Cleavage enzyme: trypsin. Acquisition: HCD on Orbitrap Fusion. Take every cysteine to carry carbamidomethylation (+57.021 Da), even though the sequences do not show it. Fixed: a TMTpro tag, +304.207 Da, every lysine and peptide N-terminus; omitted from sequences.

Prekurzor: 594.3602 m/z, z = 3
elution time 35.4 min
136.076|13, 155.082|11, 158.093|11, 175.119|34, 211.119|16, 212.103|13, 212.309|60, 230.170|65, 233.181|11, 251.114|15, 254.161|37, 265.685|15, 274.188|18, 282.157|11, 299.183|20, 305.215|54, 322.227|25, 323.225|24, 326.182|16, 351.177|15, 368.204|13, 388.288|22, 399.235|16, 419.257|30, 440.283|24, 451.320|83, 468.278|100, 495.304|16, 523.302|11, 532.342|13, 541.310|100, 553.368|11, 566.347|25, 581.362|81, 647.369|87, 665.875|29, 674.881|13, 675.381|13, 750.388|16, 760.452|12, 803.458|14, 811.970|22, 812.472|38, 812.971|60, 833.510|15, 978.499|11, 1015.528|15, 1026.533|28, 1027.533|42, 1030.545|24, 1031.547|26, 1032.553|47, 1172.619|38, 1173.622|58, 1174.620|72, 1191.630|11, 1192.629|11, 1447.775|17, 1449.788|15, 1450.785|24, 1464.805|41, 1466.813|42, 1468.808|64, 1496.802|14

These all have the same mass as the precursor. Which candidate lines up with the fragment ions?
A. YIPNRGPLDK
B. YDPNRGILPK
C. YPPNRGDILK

A.

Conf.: firm, 99%
What each peak is: y1 (451.320) | y2 (566.347) | y5 (833.510) | y6 2+ (495.304) | b1 (468.278) | b2 (581.362) | b9 2+ (665.875) | a1 (440.283) | a2 (553.368) | int(PNR) (368.204) | immonium Y (136.076) | whole tag (305.215)